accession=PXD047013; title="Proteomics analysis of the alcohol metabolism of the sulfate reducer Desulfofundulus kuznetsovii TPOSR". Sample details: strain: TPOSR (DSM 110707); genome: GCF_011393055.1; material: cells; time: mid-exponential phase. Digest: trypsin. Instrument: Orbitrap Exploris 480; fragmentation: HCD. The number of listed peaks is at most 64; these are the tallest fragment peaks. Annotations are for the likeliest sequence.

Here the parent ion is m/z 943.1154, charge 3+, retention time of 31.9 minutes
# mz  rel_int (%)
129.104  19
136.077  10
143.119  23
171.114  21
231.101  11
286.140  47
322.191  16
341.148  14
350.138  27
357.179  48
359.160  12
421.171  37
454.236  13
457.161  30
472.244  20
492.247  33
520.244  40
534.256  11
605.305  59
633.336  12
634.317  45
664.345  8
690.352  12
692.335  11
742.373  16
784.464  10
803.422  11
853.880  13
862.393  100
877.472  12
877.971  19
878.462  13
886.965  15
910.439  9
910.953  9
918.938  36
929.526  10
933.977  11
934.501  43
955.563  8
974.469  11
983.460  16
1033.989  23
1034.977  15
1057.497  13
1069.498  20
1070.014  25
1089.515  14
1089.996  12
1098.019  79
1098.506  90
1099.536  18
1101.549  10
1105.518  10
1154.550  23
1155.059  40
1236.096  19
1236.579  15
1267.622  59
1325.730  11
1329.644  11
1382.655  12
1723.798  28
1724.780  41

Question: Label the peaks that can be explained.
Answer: y2 = 322.19, y5 = 605.31, y6 = 742.37, y9 = 1057.50, y11 = 1267.62, y11²⁺ = 634.32, y12 = 1382.66, y15 = 1723.80, y15²⁺ = 862.39, y16²⁺ = 918.94, y17²⁺ = 983.46, y18²⁺ = 1033.99, y19²⁺ = 1069.50, y20²⁺ = 1098.02, y21²⁺ = 1154.55, y22²⁺ = 1236.10, b2 = 171.11, b3 = 286.14, b4 = 357.18, b5 = 520.24, b6 = 633.34, b7 = 690.35, y15-NH3²⁺ = 853.88, y16-NH3²⁺ = 910.44, y17-H2O²⁺ = 974.47, y20-NH3²⁺ = 1089.52, a2 = 143.12, a5 = 492.25, internal TE = 231.10, internal DAY = 350.14, internal GATE = 359.16, internal PEDD = 457.16, Y immonium = 136.08, y21²⁺ iso1 = 1155.06

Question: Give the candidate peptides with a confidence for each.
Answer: AVDAYIGATELPEDDPLNSNHPGEFR (high)

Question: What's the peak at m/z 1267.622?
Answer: m/z 1267.622 is assigned as y11, that is, the last 11 residues (PLNSNHPGEFR), charge 1+.